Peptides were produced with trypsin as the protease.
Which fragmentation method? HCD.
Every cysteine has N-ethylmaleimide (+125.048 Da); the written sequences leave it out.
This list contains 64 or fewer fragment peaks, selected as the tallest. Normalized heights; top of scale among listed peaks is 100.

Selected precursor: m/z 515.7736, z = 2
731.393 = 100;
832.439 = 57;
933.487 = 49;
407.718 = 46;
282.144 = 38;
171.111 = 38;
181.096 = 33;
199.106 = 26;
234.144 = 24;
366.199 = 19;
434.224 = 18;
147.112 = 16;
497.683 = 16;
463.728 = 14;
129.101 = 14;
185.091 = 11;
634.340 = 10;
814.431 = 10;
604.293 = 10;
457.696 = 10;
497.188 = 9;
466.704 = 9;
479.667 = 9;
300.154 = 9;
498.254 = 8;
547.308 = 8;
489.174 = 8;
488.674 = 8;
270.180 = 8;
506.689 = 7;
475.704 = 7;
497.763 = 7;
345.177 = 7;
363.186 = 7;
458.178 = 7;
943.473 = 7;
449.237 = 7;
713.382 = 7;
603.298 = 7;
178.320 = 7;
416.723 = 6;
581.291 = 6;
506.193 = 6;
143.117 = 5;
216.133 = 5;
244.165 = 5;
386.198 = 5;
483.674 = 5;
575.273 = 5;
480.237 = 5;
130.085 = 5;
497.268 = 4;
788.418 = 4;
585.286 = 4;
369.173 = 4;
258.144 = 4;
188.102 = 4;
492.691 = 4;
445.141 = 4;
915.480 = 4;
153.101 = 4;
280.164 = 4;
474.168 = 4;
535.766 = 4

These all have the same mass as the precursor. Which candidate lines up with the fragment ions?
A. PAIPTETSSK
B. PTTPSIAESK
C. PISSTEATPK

B
The b and y ion matches total 3 for A, 13 for B and 3 for C.

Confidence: secure, 99%
Identified fragments: 129.101 [y1-H2O], 130.085 [y1-NH3], 147.112 [y1], 171.111 [a2], 181.096 [b2-H2O], 185.091 [PS internal], 199.106 [b2], 216.133 [y2-H2O], 234.144 [y2], 282.144 [b3-H2O], 300.154 [b3], 345.177 [y3-H2O], 363.186 [y3], 366.199 [y7++], 407.718 [y8-H2O++], 416.723 [y8++], 434.224 [y4], 498.254 [PSIAE internal], 547.308 [y5], 585.286 [PSIAES internal], 634.340 [y6], 713.382 [y7-H2O], 731.393 [y7], 814.431 [y8-H2O], 832.439 [y8], 915.480 [y9-H2O], 933.487 [y9]